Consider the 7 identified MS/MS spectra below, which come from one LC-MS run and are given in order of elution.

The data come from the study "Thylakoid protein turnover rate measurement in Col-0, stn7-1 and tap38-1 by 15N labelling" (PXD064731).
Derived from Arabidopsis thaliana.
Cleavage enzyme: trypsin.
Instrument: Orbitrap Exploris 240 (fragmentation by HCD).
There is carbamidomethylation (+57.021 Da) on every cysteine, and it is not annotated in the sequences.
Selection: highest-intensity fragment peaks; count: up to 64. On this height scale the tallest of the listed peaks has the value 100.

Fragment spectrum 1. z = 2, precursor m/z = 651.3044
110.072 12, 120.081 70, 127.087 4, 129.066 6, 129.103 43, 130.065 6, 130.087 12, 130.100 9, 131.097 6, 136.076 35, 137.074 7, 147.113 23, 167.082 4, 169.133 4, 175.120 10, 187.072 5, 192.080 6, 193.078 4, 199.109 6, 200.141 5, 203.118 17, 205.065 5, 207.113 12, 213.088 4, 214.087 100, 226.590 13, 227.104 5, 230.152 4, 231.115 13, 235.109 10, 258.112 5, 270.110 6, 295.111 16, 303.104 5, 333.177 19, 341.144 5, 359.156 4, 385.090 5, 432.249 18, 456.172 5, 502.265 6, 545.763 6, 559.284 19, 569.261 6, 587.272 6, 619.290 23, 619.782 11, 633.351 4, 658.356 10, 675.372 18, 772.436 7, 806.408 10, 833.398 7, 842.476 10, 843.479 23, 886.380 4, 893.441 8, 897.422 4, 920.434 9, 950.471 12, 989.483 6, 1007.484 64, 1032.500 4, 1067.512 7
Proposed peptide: FM(ox)GGSMGSVVGEK - 99%
Elemental formula: C54H88N14O19S2
Precursor mass error: +11.6 ppm
Intensity explained: 40%
Cleavages seen: 8 of 12
Precursor neutral mass: 1300.594 Da
Annotation:
110.072 12 none, 120.081 70 immonium F, 127.087 4 none, 129.066 6 none, 129.103 43 y1-H2O, 130.065 6 none, 130.087 12 y1-NH3, 130.100 9 none, 131.097 6 none, 136.076 35 none, 137.074 7 none, 147.113 23 y1, 167.082 4 none, 169.133 4 none, 175.120 10 none, 187.072 5 none, 192.080 6 none, 193.078 4 none, 199.109 6 none, 200.141 5 none, 203.118 17 none, 205.065 5 none, 207.113 12 none, 213.088 4 none, 214.087 100 none, 226.590 13 none, 227.104 5 none, 230.152 4 none, 231.115 13 b2-CH4SO, 235.109 10 none, 258.112 5 none, 270.110 6 none, 295.111 16 b2, 303.104 5 none, 333.177 19 y3, 341.144 5 none, 359.156 4 none, 385.090 5 none, 432.249 18 y4, 456.172 5 none, 502.265 6 none, 545.763 6 none, 559.284 19 none, 569.261 6 none, 587.272 6 none, 619.290 23 none, 619.782 11 none, 633.351 4 none, 658.356 10 none, 675.372 18 y7, 772.436 7 none, 806.408 10 y8, 833.398 7 none, 842.476 10 none, 843.479 23 none, 886.380 4 none, 893.441 8 y9, 897.422 4 none, 920.434 9 none, 950.471 12 y10, 989.483 6 y11-H2O, 1007.484 64 y11, 1032.500 4 none, 1067.512 7 none

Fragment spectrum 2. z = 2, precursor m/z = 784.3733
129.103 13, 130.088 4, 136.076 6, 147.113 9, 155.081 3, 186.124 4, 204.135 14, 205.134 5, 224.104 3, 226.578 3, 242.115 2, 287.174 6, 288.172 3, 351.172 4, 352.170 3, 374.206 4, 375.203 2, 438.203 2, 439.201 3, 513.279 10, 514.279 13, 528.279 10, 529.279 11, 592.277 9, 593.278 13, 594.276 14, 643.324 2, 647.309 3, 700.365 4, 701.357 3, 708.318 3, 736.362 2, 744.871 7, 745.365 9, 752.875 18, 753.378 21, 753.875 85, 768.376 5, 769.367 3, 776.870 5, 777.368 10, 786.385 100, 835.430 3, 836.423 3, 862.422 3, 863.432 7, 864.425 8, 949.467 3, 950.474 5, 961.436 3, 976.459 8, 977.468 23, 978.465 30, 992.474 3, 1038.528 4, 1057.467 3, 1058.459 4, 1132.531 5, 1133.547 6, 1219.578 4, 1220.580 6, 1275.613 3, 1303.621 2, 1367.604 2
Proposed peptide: RLQDWYNPGSM(ox)GK - 90%
Elemental formula: C68H102N20O21S
Precursor mass error: +4.5 ppm
Intensity explained: 18%
Cleavages seen: 7 of 12
Precursor neutral mass: 1566.732 Da
Annotation:
129.103 13 y1-H2O, 130.088 4 y1-NH3, 136.076 6 immonium Y, 147.113 9 y1, 155.081 3 none, 186.124 4 y2-H2O, 204.135 14 y2, 205.134 5 none, 224.104 3 none, 226.578 3 none, 242.115 2 none, 287.174 6 y3-CH4SO, 288.172 3 none, 351.172 4 y3, 352.170 3 none, 374.206 4 y4-CH4SO, 375.203 2 none, 438.203 2 y4, 439.201 3 none, 513.279 10 b4, 514.279 13 none, 528.279 10 y6-CH4SO, 529.279 11 none, 592.277 9 y6, 593.278 13 none, 594.276 14 none, 643.324 2 none, 647.309 3 none, 700.365 4 none, 701.357 3 none, 708.318 3 none, 736.362 2 none, 744.871 7 none, 745.365 9 none, 752.875 18 none, 753.378 21 none, 753.875 85 none, 768.376 5 none, 769.367 3 none, 776.870 5 none, 777.368 10 none, 786.385 100 none, 835.430 3 none, 836.423 3 none, 862.422 3 b6, 863.432 7 none, 864.425 8 none, 949.467 3 none, 950.474 5 none, 961.436 3 none, 976.459 8 b7, 977.468 23 none, 978.465 30 none, 992.474 3 none, 1038.528 4 none, 1057.467 3 none, 1058.459 4 none, 1132.531 5 none, 1133.547 6 none, 1219.578 4 none, 1220.580 6 none, 1275.613 3 none, 1303.621 2 none, 1367.604 2 none

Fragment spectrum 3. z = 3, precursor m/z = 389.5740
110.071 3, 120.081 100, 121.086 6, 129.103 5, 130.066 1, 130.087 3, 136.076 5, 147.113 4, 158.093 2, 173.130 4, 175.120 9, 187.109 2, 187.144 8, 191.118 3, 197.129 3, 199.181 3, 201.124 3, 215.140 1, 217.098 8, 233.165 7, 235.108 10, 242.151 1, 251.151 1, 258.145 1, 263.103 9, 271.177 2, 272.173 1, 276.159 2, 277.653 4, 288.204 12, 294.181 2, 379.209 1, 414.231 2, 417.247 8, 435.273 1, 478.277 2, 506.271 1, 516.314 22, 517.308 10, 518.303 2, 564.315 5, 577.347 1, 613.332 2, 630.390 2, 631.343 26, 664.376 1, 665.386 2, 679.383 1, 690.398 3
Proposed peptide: ILIHALYAPR - 90%
Elemental formula: C56H91N15O12
Precursor mass error: +2.6 ppm
Intensity explained: 9%
Cleavages seen: 5 of 9
Precursor neutral mass: 1165.700 Da
Annotation:
110.071 3 immonium H, 120.081 100 none, 121.086 6 none, 129.103 5 none, 130.066 1 none, 130.087 3 none, 136.076 5 immonium Y, 147.113 4 none, 158.093 2 y1-NH3, 173.130 4 none, 175.120 9 y1, 187.109 2 none, 187.144 8 none, 191.118 3 none, 197.129 3 none, 199.181 3 a2, 201.124 3 none, 215.140 1 none, 217.098 8 none, 233.165 7 none, 235.108 10 none, 242.151 1 none, 251.151 1 none, 258.145 1 none, 263.103 9 none, 271.177 2 none, 272.173 1 y2, 276.159 2 none, 277.653 4 none, 288.204 12 none, 294.181 2 none, 379.209 1 none, 414.231 2 y7++, 417.247 8 none, 435.273 1 none, 478.277 2 none, 506.271 1 y4, 516.314 22 none, 517.308 10 none, 518.303 2 none, 564.315 5 none, 577.347 1 none, 613.332 2 none, 630.390 2 none, 631.343 26 none, 664.376 1 none, 665.386 2 none, 679.383 1 none, 690.398 3 y6

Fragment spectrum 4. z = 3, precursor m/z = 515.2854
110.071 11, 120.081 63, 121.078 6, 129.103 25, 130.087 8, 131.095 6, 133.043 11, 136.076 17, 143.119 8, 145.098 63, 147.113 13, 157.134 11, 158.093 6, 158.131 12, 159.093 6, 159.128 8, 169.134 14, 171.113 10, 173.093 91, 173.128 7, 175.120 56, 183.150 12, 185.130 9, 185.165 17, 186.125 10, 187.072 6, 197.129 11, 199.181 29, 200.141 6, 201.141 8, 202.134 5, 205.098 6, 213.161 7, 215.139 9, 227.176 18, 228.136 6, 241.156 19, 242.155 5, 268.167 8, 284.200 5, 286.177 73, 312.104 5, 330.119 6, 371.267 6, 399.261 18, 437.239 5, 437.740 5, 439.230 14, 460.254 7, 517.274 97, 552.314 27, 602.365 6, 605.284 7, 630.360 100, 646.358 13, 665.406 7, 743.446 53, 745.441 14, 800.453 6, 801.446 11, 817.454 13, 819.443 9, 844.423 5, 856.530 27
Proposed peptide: LIHALGNCLLTYR - 90%
Elemental formula: C69H114N20O18S
Precursor mass error: +0.2 ppm
Intensity explained: 17%
Cleavages seen: 5 of 12
Precursor neutral mass: 1542.834 Da
Annotation:
110.071 11 immonium H, 120.081 63 none, 121.078 6 none, 129.103 25 none, 130.087 8 none, 131.095 6 none, 133.043 11 immonium C(cam), 136.076 17 immonium Y, 143.119 8 none, 145.098 63 none, 147.113 13 none, 157.134 11 none, 158.093 6 y1-NH3, 158.131 12 none, 159.093 6 none, 159.128 8 none, 169.134 14 none, 171.113 10 none, 173.093 91 none, 173.128 7 none, 175.120 56 y1, 183.150 12 none, 185.130 9 none, 185.165 17 none, 186.125 10 none, 187.072 6 none, 197.129 11 none, 199.181 29 a2, 200.141 6 none, 201.141 8 none, 202.134 5 none, 205.098 6 none, 213.161 7 none, 215.139 9 none, 227.176 18 b2, 228.136 6 none, 241.156 19 none, 242.155 5 none, 268.167 8 none, 284.200 5 none, 286.177 73 none, 312.104 5 none, 330.119 6 none, 371.267 6 none, 399.261 18 none, 437.239 5 none, 437.740 5 none, 439.230 14 y3, 460.254 7 none, 517.274 97 none, 552.314 27 y4, 602.365 6 none, 605.284 7 none, 630.360 100 none, 646.358 13 none, 665.406 7 y5, 743.446 53 none, 745.441 14 none, 800.453 6 none, 801.446 11 none, 817.454 13 none, 819.443 9 none, 844.423 5 none, 856.530 27 none
Probably mixed in: TALLLGAVDR (2+), giving b2 173.093, b3 286.177, b4 399.261, y4 460.254, y5 517.274, y6 630.360, y7 743.446, y8 856.530

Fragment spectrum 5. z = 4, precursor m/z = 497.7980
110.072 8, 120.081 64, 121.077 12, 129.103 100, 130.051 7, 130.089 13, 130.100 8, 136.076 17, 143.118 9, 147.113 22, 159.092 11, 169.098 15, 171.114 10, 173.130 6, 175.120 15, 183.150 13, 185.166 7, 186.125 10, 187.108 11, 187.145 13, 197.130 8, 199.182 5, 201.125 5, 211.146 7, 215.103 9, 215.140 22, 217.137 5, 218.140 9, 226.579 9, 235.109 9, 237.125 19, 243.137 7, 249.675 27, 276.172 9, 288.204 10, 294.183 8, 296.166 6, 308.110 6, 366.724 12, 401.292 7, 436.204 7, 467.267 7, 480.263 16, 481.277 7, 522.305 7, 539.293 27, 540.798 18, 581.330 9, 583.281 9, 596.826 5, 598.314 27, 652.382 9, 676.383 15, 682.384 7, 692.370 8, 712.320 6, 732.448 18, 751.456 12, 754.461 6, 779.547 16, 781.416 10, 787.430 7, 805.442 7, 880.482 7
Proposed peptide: GKPPTPFEQVKPALPILR - 90%
Elemental formula: C94H154N24O23
Precursor mass error: +0.5 ppm
Intensity explained: 20%
Cleavages seen: 6 of 17
Precursor neutral mass: 1987.163 Da
Annotation:
110.072 8 none, 120.081 64 immonium F, 121.077 12 none, 129.103 100 none, 130.051 7 none, 130.089 13 none, 130.100 8 none, 136.076 17 none, 143.118 9 none, 147.113 22 none, 159.092 11 none, 169.098 15 b2-NH3, 171.114 10 none, 173.130 6 none, 175.120 15 y1, 183.150 13 none, 185.166 7 none, 186.125 10 b2, 187.108 11 none, 187.145 13 none, 197.130 8 none, 199.182 5 none, 201.125 5 none, 211.146 7 none, 215.103 9 none, 215.140 22 none, 217.137 5 none, 218.140 9 none, 226.579 9 none, 235.109 9 none, 237.125 19 none, 243.137 7 none, 249.675 27 y4++, 276.172 9 none, 288.204 10 y2, 294.183 8 none, 296.166 6 none, 308.110 6 none, 366.724 12 none, 401.292 7 y3, 436.204 7 none, 467.267 7 none, 480.263 16 none, 481.277 7 b5, 522.305 7 none, 539.293 27 none, 540.798 18 none, 581.330 9 none, 583.281 9 none, 596.826 5 b11-NH3++, 598.314 27 none, 652.382 9 none, 676.383 15 none, 682.384 7 none, 692.370 8 none, 712.320 6 none, 732.448 18 none, 751.456 12 none, 754.461 6 y13++, 779.547 16 none, 781.416 10 none, 787.430 7 none, 805.442 7 none, 880.482 7 none
Probably mixed in: KFCFEPTSFTVK (3+), giving y1 147.113, b2 276.172, b3 436.204, y5 581.330, y6 682.384, b5 712.320

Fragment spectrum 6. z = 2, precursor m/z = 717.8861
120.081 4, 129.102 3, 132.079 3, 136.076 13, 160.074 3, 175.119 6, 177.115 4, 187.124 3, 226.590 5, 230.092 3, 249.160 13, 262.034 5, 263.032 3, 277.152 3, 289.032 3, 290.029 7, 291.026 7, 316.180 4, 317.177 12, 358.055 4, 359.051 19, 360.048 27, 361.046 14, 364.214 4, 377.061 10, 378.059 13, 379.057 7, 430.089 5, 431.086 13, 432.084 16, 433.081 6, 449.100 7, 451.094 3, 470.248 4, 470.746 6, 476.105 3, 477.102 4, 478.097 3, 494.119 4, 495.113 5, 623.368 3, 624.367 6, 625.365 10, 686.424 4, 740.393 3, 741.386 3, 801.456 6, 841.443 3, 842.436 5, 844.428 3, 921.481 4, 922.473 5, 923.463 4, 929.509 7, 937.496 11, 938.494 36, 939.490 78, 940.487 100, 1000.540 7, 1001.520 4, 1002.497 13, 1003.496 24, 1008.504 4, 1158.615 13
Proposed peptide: LYGTAQDIEGVIR - 90%
Elemental formula: C63H103N17O21
Precursor mass error: +4.3 ppm
Intensity explained: 12%
Cleavages seen: 6 of 12
Precursor neutral mass: 1433.758 Da
Annotation:
120.081 4 none, 129.102 3 none, 132.079 3 none, 136.076 13 immonium Y, 160.074 3 none, 175.119 6 y1, 177.115 4 none, 187.124 3 none, 226.590 5 none, 230.092 3 none, 249.160 13 a2, 262.034 5 none, 263.032 3 none, 277.152 3 b2, 289.032 3 none, 290.029 7 none, 291.026 7 none, 316.180 4 none, 317.177 12 none, 358.055 4 none, 359.051 19 none, 360.048 27 none, 361.046 14 none, 364.214 4 none, 377.061 10 none, 378.059 13 none, 379.057 7 none, 430.089 5 none, 431.086 13 none, 432.084 16 none, 433.081 6 none, 449.100 7 none, 451.094 3 none, 470.248 4 none, 470.746 6 none, 476.105 3 none, 477.102 4 none, 478.097 3 none, 494.119 4 none, 495.113 5 none, 623.368 3 none, 624.367 6 none, 625.365 10 none, 686.424 4 y6, 740.393 3 none, 741.386 3 none, 801.456 6 y7, 841.443 3 none, 842.436 5 none, 844.428 3 b8-H2O, 921.481 4 none, 922.473 5 none, 923.463 4 none, 929.509 7 y8, 937.496 11 none, 938.494 36 none, 939.490 78 none, 940.487 100 none, 1000.540 7 y9, 1001.520 4 none, 1002.497 13 none, 1003.496 24 none, 1008.504 4 none, 1158.615 13 y11

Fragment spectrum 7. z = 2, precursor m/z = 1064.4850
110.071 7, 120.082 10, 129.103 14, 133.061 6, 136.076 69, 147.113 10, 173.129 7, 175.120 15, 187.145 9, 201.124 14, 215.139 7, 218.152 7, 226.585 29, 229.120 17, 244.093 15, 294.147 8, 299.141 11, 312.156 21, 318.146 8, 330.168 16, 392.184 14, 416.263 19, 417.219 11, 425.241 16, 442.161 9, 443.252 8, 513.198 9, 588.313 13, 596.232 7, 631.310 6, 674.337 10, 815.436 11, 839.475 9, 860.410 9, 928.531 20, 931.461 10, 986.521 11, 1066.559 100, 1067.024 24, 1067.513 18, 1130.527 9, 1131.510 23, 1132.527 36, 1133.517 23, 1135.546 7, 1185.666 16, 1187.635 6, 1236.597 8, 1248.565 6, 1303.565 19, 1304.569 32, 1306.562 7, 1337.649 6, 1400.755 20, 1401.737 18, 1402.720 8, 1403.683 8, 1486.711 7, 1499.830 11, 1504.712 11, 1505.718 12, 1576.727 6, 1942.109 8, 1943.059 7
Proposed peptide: IDYYATVGDPLCEYSYAK - 90%
Elemental formula: C97H138N20O32S
Precursor mass error: +2.2 ppm
Intensity explained: 17%
Cleavages seen: 6 of 17
Precursor neutral mass: 2126.955 Da
Annotation:
110.071 7 none, 120.082 10 none, 129.103 14 y1-H2O, 133.061 6 none, 136.076 69 immonium Y, 147.113 10 y1, 173.129 7 none, 175.120 15 none, 187.145 9 none, 201.124 14 a2, 215.139 7 none, 218.152 7 y2, 226.585 29 none, 229.120 17 b2, 244.093 15 none, 294.147 8 none, 299.141 11 none, 312.156 21 none, 318.146 8 none, 330.168 16 none, 392.184 14 b3, 416.263 19 none, 417.219 11 none, 425.241 16 none, 442.161 9 none, 443.252 8 none, 513.198 9 none, 588.313 13 none, 596.232 7 none, 631.310 6 y5, 674.337 10 none, 815.436 11 none, 839.475 9 none, 860.410 9 none, 928.531 20 none, 931.461 10 none, 986.521 11 none, 1066.559 100 none, 1067.024 24 none, 1067.513 18 none, 1130.527 9 y9, 1131.510 23 none, 1132.527 36 none, 1133.517 23 none, 1135.546 7 none, 1185.666 16 none, 1187.635 6 none, 1236.597 8 none, 1248.565 6 none, 1303.565 19 none, 1304.569 32 none, 1306.562 7 none, 1337.649 6 none, 1400.755 20 none, 1401.737 18 none, 1402.720 8 none, 1403.683 8 none, 1486.711 7 none, 1499.830 11 none, 1504.712 11 none, 1505.718 12 none, 1576.727 6 none, 1942.109 8 none, 1943.059 7 none